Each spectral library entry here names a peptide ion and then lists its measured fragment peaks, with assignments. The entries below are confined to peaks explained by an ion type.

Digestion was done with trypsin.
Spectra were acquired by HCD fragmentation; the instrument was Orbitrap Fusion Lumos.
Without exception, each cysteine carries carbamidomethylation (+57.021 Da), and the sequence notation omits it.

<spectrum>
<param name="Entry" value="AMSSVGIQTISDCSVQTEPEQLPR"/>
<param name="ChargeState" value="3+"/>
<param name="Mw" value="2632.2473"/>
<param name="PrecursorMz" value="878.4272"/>
<productMz>133.043 173.129 175.090 175.119 187.144 201.124 203.086 212.103 213.087 215.139 230.114 231.098 242.150 272.172 299.172 355.162 359.139 370.209 385.256 513.315 642.359 739.411 868.455 969.501 1079.551 1080.540 1097.561 1196.635 1283.665 1645.756</productMz>
<rel_int>73 61 86 131 58 81 71 77 67 91 77 66 56 251 60 118 61 105 79 110 55 1000 212 453 118 168 397 99 69 65</rel_int>
<label>"imm. C(cam)" "internal-IS-CO" "a2" "y1" "internal-TI-CO" "internal-IS" "b2" "internal-QT-H2O" "internal-TE-H2O" "internal-TI" "internal-QT" "internal-TE" "internal-IQ" "y2" "internal-GIQ" "internal-PEQ" "b4-H2O" "y6++" "y3" "y4" "y5" "y6" "y7" "y8" "y9-H2O" "y9-NH3" "y9" "y10" "y11" "y14"</label>
</spectrum>
How sure: confident

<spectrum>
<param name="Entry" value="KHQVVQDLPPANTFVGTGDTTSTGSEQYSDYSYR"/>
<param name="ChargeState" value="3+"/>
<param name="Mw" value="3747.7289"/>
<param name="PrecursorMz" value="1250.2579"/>
<productMz>120.081 175.119 266.148 380.194 425.215 481.241 493.288 588.278 592.361 628.309 703.303 705.878 706.380 714.884 790.338 835.445 920.536 930.519 931.509 948.527 953.401 1045.582 1081.456 1210.499 1297.529 1354.557 1401.109 1401.613 1455.605 1542.634 1643.684 1744.724 1916.778 2074.849</productMz>
<rel_int>118 268 110 224 158 174 112 696 131 92 103 104 107 115 327 294 144 140 216 1000 267 112 246 146 149 449 110 229 246 320 172 151 114 188</rel_int>
<label>"imm. F" "y1" "internal-PPA" "internal-PPAN" "y3" "internal-PPANT" "b4" "y4" "b5" "internal-PPANTF" "y5" "b13-H2O++" "b13-H2O++ isotope" "b13++" "y6" "b7" "a8" "b8-H2O" "b8-NH3" "b8" "y7" "b9" "y8" "y9" "y10" "y11" "y26++" "y26++ isotope" "y12" "y13" "y14" "y15" "y17" "y19"</label>
</spectrum>
How sure: confident

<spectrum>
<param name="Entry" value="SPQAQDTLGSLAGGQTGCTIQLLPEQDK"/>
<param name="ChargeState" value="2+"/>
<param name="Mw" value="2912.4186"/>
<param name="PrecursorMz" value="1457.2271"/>
<productMz>129.102 157.097 185.092 295.141 297.156 313.151 355.162 372.189 373.171 384.188 390.199 425.214 470.189 501.231 512.247 519.241 540.242 598.284 599.269 616.294 627.274 710.310 728.319 729.380 823.398 841.406 842.469 953.497 967.446 970.524 1401.717 1744.855</productMz>
<rel_int>56 39 42 43 53 63 100 72 71 83 85 87 132 39 64 41 77 62 35 1000 64 53 54 227 45 42 80 80 40 81 38 44</rel_int>
<label>"y1-H2O" "a2" "b2" "b3-H2O" "internal-PQA" "b3" "internal-PEQ" "y3-H2O" "y3-NH3" "b4" "y3" "internal-PQAQ" "internal-PEQD" "y4-H2O" "b5" "y4" "internal-PQAQD" "y5-H2O" "y5-NH3" "y5" "b6" "b7-H2O" "b7" "y6" "b8-H2O" "b8" "y7" "y8-NH3" "b10-H2O" "y8" "y12" "y16"</label>
</spectrum>
How sure: confident